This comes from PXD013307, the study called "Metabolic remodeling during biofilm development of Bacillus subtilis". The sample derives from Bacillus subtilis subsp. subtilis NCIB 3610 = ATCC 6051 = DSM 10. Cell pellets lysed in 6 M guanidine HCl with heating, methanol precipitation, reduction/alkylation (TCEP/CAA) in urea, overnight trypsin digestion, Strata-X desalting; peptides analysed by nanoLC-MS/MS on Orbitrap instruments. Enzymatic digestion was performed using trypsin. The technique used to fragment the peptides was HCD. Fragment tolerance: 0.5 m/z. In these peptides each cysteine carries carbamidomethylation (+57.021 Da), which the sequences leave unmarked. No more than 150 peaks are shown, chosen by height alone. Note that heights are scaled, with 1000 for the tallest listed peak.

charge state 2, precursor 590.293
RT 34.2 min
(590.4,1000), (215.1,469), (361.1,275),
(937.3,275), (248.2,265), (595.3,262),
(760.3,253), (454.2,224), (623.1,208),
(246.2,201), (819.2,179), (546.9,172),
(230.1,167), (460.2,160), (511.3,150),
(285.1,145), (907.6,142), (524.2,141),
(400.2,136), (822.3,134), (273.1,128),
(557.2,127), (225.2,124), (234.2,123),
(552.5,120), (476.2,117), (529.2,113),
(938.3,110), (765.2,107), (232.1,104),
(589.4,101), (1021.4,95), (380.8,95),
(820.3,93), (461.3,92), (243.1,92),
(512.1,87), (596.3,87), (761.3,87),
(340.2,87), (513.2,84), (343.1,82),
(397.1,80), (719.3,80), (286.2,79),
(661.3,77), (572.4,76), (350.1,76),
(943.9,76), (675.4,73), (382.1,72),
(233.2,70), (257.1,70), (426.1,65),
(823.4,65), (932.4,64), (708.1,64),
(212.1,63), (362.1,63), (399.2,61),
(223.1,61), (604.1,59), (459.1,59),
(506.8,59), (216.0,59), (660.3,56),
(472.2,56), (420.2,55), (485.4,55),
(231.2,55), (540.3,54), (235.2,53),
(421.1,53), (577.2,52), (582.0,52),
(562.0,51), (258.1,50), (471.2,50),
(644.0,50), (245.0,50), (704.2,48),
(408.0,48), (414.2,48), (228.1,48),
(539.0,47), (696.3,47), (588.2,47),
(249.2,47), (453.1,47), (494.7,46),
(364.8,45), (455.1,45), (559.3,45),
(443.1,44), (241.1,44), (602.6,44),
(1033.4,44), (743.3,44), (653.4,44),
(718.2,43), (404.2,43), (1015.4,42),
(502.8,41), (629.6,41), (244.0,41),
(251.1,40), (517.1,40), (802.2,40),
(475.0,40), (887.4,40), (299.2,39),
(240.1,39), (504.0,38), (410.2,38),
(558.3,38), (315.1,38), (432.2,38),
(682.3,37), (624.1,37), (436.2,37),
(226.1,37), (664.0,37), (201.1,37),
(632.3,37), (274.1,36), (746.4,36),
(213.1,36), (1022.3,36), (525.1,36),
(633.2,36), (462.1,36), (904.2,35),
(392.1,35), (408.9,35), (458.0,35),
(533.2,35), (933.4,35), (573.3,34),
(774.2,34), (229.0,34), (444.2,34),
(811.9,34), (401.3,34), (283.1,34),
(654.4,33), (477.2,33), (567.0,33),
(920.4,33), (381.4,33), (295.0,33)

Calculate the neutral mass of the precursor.
Neutral mass: 1178.571 Da; formula: (m/z − 1.00728) × 2.

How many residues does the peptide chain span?
Its length is 10 residues.

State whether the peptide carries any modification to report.
Nope.

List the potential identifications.
SANFHFDITK [confident, 99%]

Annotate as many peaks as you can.
245.0 (a3); 248.2 (y2); 273.1 (b3); 361.1 (y3); 362.1 (y3 iso1); 392.1 (a4); 420.2 (b4); 454.2 (y7++); 476.2 (y4); 477.2 (y4 iso1); 511.3 (y8++); 546.9 (y9++); 557.2 (b5); 558.3 (b5 iso1); 623.1 (y5); 624.1 (y5 iso1); 704.2 (b6); 760.3 (y6); 761.3 (y6 iso1); 819.2 (b7); 820.3 (b7 iso1); 907.6 (y7); 932.4 (b8); 933.4 (b8 iso1); 1015.4 (b9-H2O); 1021.4 (y8); 1022.3 (y8 iso1); 1033.4 (b9)

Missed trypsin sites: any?
None were missed.

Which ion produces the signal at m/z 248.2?
The identity of the m/z 248.2 peak is y2: the last 2 residues (TK), charge 1+.